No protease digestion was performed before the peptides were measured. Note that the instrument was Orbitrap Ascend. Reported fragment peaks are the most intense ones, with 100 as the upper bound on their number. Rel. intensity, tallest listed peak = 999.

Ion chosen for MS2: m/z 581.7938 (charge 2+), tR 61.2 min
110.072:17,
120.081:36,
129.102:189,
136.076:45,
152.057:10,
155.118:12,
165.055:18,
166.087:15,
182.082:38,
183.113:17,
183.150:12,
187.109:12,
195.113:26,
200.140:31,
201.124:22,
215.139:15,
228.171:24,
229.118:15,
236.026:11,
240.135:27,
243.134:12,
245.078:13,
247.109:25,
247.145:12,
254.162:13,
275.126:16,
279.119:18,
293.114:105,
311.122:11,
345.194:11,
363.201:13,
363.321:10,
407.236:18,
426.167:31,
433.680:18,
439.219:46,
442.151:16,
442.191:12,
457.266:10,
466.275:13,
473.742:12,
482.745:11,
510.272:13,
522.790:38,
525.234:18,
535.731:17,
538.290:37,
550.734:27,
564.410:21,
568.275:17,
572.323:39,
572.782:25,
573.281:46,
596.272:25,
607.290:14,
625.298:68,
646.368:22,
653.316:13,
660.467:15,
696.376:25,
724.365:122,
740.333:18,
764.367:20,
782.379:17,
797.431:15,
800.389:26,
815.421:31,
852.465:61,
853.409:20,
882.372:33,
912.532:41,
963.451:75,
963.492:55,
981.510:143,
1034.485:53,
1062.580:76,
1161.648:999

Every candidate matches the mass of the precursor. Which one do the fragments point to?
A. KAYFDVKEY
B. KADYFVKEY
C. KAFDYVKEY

A fits best.

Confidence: confident
Annotated peaks:
* 120.081 = imm. F
* 136.076 = imm. Y
* 182.082 = y1
* 183.113 = b2-NH3
* 200.140 = b2
* 293.114 = y2-H2O
* 311.122 = y2
* 345.194 = b3-H2O
* 363.201 = b3
* 426.167 = internal-YFD
* 439.219 = y3
* 482.745 = b8-NH3^2
* 510.272 = b4
* 525.234 = internal-YFDV
* 538.290 = y4
* 572.782 = precursor-H2O^2
* 573.281 = precursor-NH3^2
* 607.290 = b5-H2O
* 625.298 = b5
* 653.316 = y5
* 696.376 = a6
* 724.365 = b6
* 782.379 = y6-H2O
* 800.389 = y6
* 852.465 = b7
* 963.451 = y7
* 963.492 = b8-H2O
* 981.510 = b8
* 1034.485 = y8